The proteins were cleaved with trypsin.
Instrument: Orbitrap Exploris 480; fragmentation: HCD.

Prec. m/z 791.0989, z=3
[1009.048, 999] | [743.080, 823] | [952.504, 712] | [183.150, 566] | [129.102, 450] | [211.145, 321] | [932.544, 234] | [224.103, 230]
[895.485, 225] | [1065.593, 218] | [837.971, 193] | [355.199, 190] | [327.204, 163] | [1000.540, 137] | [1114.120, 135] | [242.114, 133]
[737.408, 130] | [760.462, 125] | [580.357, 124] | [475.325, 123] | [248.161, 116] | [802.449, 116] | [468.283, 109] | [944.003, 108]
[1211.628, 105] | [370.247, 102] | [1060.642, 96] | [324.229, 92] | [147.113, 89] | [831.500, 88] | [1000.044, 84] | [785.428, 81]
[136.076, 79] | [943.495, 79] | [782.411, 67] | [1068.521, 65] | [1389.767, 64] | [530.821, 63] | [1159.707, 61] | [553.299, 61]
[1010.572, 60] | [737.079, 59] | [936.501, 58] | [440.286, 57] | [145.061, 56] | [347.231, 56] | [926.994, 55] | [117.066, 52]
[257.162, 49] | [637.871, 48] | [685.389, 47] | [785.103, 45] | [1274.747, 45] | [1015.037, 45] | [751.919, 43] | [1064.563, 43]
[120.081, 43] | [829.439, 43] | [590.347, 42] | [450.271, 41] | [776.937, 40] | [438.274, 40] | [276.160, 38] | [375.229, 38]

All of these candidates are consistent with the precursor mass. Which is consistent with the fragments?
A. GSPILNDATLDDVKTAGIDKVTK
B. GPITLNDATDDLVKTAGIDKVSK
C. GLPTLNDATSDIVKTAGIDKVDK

A

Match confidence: 0.99
Annotation: 117.07: a2 | 129.10: y1-H2O | 145.06: b2 | 147.11: y1 | 183.15: internal PI-CO | 211.15: internal PI | 224.10: b3-H2O | 242.11: b3 | 248.16: y2 | 324.23: internal PIL | 327.20: a4 | 347.23: y3 | 355.20: b4 | 438.27: internal PILN | 440.29: a5 | 450.27: b5-H2O | 468.28: b5 | 475.33: y4 | 530.82: y10++ | 553.30: internal PILND | 580.36: y11++ | 590.35: y5 | 637.87: y12++ | 743.08: y21+++ | 751.92: y14++ | 760.46: y7 | 785.10: prec-H2O+++ | 785.43: prec-NH3+++ | 802.45: y15++ | 831.50: y8 | 837.97: y16++ | 895.49: y17++ | 932.54: y9 | 943.50: y18-H2O++ | 944.00: y18-NH3++ | 952.50: y18++ | 1000.04: y19-H2O++ | 1000.54: y19-NH3++ | 1009.05: y19++ | 1060.64: y10 | 1065.59: y20++ | 1114.12: y21++ | 1159.71: y11 | 1274.75: y12 | 1389.77: y13